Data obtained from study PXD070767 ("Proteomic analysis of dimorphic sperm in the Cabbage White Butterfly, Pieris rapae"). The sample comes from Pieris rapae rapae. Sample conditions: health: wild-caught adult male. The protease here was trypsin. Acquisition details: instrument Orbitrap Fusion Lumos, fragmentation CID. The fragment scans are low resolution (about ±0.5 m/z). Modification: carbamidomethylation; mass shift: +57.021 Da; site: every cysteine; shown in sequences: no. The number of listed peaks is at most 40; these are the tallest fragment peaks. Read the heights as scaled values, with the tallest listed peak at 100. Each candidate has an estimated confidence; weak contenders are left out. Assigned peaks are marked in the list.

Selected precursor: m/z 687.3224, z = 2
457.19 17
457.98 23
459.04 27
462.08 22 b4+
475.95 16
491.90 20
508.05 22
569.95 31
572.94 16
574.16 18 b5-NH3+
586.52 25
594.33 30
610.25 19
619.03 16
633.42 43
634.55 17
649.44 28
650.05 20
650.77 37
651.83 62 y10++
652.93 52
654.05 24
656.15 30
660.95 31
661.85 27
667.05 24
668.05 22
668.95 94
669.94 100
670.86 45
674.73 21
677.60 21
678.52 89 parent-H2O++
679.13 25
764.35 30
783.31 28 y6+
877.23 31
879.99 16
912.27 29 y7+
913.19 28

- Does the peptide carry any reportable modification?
  No modifications to list.

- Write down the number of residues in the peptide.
  Length: 11 residues.

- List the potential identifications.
  AYNLECEIYAK
Confidence in the match: 0.95
Alternatives: none in contention